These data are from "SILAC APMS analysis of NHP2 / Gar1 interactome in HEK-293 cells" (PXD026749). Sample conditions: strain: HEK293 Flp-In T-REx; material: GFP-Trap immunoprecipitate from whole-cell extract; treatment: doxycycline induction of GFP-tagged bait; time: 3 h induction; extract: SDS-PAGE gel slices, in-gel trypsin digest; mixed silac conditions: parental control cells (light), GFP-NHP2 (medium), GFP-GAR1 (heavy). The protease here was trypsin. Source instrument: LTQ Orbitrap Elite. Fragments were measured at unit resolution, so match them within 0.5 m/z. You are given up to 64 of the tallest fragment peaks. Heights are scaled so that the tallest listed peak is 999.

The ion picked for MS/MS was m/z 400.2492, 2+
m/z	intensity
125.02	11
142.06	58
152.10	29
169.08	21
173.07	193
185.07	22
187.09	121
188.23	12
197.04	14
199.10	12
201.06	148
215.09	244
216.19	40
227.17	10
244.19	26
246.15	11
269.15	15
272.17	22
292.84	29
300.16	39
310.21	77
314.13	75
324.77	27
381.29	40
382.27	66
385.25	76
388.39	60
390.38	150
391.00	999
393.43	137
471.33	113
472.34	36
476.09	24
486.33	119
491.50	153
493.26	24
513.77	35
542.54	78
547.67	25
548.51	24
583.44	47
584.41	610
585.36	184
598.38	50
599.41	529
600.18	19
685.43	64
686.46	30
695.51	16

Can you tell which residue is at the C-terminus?
Arginine (R)

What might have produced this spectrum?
{"SILTISR[Label:13C(6)15N(4)]": 0.98}

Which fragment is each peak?
y1 185.07; y2 272.17; y3 385.25; y4 486.33; y5 599.41; y5 2+ 300.16; b2 201.06; b3 314.13; a2 173.07; prec-H2O 2+ 391.00

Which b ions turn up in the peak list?
b2 and b3.

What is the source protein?
Methionine--tRNA ligase, cytoplasmic (MARS1, P56192), residues 707 to 713.

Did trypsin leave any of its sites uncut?
The peptide contains none.